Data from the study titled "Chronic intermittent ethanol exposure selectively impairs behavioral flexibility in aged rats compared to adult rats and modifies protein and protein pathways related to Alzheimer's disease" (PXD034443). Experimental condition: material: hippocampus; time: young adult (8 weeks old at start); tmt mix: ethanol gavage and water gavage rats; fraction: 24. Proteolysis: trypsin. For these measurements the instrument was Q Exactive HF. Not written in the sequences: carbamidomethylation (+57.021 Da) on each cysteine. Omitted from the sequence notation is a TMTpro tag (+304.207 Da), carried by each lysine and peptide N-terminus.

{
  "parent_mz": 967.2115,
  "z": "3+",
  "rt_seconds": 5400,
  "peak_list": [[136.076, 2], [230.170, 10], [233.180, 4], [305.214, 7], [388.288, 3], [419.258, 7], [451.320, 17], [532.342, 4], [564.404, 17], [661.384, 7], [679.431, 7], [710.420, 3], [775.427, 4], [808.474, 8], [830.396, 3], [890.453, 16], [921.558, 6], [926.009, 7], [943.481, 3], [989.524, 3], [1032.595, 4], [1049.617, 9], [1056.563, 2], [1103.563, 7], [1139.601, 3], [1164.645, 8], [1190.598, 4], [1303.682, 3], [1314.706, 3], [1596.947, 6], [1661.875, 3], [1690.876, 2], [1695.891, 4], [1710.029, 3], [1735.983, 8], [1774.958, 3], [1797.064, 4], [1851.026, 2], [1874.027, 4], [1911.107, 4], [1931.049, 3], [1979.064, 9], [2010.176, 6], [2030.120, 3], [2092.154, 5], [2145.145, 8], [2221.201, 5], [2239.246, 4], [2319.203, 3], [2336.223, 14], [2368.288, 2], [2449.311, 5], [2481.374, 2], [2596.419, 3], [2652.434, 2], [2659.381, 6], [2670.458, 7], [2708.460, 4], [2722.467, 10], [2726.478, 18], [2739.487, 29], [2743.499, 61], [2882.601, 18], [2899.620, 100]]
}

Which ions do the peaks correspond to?
451.320 y(1) +K; 564.404 y(2) +L; 679.431 y(3) +D; 808.474 y(4) +E; 921.558 y(5) +L; 1049.617 y(6) +Q; 1164.645 y(7) +D; 1596.947 y(8) +K; 1710.029 y(9) +L; 1797.064 y(10) +S; 1911.107 y(11) +N; 2010.176 y(12) +V; 2239.246 y(14) +ND; 2368.288 y(15) +E; 2481.374 y(16) +L; 419.258 b(1) +N; 532.342 b(2) +L; 661.384 b(3) +E; 775.427 b(4) +N; 890.453 b(5) +D; 989.524 b(6) +V; 1103.563 b(7) +N; 1190.598 b(8) +S; 1303.682 b(9) +L; 1735.983 b(10) +K; 1851.026 b(11) +D; 926.009 b(11)++; 1979.064 b(12) +Q; 2092.154 b(13) +L; 2221.201 b(14) +E; 2336.223 b(15) +D; 2449.311 b(16) +L; 1032.595 y(6)-NH3; 2319.203 b(15)-NH3; 2899.620 prec; 305.214 intact tag

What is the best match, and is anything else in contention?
{"NLENDVNSLKDQLEDLK": "near certain, 99%"}

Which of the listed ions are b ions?
b1, b2, b3, b4, b5, b6, b7, b8, b9, b10, b11, b12, b13, b14, b15 and b16.